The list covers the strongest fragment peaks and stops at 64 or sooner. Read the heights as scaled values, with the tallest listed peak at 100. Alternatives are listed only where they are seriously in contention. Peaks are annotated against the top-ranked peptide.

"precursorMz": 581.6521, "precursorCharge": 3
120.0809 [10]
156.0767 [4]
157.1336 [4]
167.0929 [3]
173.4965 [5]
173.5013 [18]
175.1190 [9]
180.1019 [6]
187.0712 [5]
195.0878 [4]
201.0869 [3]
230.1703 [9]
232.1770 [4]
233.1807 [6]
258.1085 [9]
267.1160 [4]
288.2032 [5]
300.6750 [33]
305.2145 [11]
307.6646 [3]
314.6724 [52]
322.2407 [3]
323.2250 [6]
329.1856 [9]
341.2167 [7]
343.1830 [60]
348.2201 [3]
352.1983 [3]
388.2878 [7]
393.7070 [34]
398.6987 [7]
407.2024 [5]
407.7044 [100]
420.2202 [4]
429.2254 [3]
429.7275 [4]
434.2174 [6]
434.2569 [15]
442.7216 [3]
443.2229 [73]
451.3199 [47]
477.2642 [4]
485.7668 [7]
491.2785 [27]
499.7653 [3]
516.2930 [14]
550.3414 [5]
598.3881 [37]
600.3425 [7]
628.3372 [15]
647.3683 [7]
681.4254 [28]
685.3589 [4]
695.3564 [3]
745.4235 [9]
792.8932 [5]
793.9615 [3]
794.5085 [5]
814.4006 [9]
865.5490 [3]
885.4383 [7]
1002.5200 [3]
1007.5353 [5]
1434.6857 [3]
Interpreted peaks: {"b5^2": 407.70, "b6^2": 443.22, "b4^2": 343.18, "b3^2": 314.67, "y1": 451.32, "y2": 598.39, "y3-CH4SO": 681.43, "b2": 491.28, "b1": 434.26, "b3": 628.34, "cleaved tag": 305.21, "imm(F)": 120.08, "internal GEA": 258.11, "b5": 814.40, "y3": 745.42, "b5-H2O^2": 398.70, "b6": 885.44, "a3": 600.34, "b6-H2O^2": 434.22, "y4-CH4SO": 794.51, "internal GE": 187.07, "b4": 685.36, "internal GH": 195.09, "internal EA": 201.09, "b7^2": 499.77, "internal GH-CO": 167.09, "y5-CH4SO": 865.55}
Candidate: [TMTpro]-EGHGEAIM[Oxidation]FK[TMTpro]
Confidence: very strong
Formula: C65[13C]14H125N15[15N]4O22S
Theoretical neutral mass: 1741.9318 Da
Precursor mass error: +1.5 ppm
Share of listed intensity explained: 68%
From protein: Protein-arginine deiminase type-2 (Padi2, P20717)
Neutral mass: 1741.934 Da

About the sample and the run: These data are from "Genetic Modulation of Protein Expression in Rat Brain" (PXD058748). Taxon: Rattus norvegicus. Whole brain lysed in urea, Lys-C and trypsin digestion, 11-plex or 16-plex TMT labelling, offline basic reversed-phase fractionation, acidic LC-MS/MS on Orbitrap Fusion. Sample conditions: material: whole brain. The proteins were cleaved with trypsin. For these measurements the instrument was Orbitrap Fusion and fragmentation was done by HCD.